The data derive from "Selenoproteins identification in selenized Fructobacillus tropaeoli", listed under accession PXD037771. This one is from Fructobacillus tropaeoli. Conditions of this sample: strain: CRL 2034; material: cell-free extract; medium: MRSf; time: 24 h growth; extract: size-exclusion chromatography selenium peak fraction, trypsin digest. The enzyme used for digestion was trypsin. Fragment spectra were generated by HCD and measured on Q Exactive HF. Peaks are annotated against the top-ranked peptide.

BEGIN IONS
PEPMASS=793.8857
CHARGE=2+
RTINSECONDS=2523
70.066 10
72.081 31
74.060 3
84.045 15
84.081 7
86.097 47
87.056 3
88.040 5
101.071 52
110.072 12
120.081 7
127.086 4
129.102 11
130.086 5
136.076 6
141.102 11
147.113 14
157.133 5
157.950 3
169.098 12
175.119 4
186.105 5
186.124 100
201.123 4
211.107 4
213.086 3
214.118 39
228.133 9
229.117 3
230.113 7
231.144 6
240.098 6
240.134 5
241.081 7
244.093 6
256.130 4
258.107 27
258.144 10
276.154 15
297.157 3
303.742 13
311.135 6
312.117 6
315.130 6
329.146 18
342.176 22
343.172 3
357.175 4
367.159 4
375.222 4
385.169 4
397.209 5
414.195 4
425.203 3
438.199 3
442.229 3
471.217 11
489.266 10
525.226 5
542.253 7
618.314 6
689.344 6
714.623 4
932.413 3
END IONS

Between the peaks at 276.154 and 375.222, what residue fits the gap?
The interval measures 99.068 and matches valine (V), residue mass 99.068.

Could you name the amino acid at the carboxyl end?
Lysine, written K.

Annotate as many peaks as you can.
147.113 → y1
276.154 → y2
375.222 → y3
489.266 → y4
618.314 → y5
689.344 → y6
214.118 → b2
342.176 → b3
471.217 → b4
542.253 → b5
129.102 → y1-H2O
130.086 → y1-NH3
258.144 → y2-H2O
525.226 → b5-NH3
87.056 → a1
186.124 → a2
201.123 → int ID-CO
228.133 → int VQ
229.117 → int ID
230.113 → int QE-CO
240.098 → int QE-H2O
244.093 → int DQ
258.107 → int QE
311.135 → int QEA-H2O
315.130 → int DQA
329.146 → int QEA
357.175 → int VQE
414.195 → int AENV
442.229 → int QEAI
72.081 → imm V
84.045 → imm E-H2O
84.081 → imm K-NH3
86.097 → imm L/I
88.040 → imm D
101.071 → imm Q

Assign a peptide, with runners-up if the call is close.
NVQEAIDQAENVEK
Probability: 0.99